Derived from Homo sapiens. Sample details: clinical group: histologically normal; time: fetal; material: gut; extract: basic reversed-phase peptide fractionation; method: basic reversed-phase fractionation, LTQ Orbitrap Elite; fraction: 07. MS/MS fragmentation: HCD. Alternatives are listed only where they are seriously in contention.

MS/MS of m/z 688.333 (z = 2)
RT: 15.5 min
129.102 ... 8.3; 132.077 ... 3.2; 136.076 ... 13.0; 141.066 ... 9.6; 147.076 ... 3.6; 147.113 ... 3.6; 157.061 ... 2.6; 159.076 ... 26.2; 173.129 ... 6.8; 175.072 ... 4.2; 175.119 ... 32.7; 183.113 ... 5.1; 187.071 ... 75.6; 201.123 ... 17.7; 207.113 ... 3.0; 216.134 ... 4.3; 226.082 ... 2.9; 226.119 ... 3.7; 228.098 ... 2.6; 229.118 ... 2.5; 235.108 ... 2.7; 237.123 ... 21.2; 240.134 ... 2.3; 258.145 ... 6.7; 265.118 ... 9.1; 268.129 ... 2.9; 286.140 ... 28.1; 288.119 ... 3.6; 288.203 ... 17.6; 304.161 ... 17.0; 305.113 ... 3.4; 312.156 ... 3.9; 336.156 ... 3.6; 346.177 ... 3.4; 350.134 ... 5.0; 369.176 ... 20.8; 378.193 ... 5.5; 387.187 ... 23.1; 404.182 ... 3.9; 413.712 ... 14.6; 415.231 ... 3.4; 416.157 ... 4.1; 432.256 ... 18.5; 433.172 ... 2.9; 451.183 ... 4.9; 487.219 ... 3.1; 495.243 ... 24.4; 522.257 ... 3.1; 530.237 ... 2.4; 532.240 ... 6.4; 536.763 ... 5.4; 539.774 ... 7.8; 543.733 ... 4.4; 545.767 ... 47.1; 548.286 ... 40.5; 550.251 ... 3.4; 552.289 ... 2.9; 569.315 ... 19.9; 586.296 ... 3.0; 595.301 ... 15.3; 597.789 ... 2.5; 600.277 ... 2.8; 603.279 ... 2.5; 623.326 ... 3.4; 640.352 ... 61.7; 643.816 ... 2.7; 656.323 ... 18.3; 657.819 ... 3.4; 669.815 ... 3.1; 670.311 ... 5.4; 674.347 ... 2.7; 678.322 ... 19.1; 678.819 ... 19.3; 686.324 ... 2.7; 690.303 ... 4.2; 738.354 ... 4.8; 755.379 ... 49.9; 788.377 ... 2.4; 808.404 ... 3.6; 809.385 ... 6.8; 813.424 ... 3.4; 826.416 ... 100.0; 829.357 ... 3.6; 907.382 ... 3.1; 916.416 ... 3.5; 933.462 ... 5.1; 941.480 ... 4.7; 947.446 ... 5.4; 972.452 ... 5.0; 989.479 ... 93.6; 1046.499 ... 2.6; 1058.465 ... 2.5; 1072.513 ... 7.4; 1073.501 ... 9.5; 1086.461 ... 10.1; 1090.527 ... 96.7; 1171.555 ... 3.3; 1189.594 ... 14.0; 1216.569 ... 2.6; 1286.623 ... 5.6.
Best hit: GEVTYADAHKER
Est. probability: 99%
Modifications: none
Formula: C58H90N18O21
Calculated mass: 1374.6528 Da
From protein: Serine/arginine-rich splicing factor 6 (SRSF6, Q13247)
Protein positions: 134-145
Protein's organism: Homo sapiens
Precursor neutral mass: 1374.651 Da
Order taken from the database: G1-E2
Interpreted peaks:
- 175.119: y1
- 304.161: y2
- 432.256: y3
- 569.315: y4
- 640.352: y5
- 755.379: y6
- 378.193: y6^2
- 826.416: y7
- 413.712: y7^2
- 989.479: y8
- 495.243: y8^2
- 1090.527: y9
- 545.767: y9^2
- 1189.594: y10
- 595.301: y10^2
- 187.071: b2
- 286.140: b3
- 387.187: b4
- 550.251: b5
- 1072.513: b10
- 415.231: y3-NH3
- 552.289: y4-NH3
- 623.326: y5-NH3
- 738.354: y6-NH3
- 808.404: y7-H2O
- 809.385: y7-NH3
- 972.452: y8-NH3
- 1073.501: y9-NH3
- 586.296: y10-H2O^2
- 268.129: b3-H2O
- 369.176: b4-H2O
- 532.240: b5-H2O
- 603.279: b6-H2O
- 159.076: a2
- 258.145: a3
- 522.257: a5
- 173.129: int(VT-CO)
- 183.113: int(VT-H2O)
- 201.123: int(VT)
- 207.113: int(YA-CO)
- 229.118: int(EV)
- 235.108: int(YA)
- 237.123: int(TY-CO)
- 265.118: int(TY)
- 336.156: int(TYA)
- 350.134: int(YAD)
- 451.183: int(TYAD)
- 136.076: imm. Y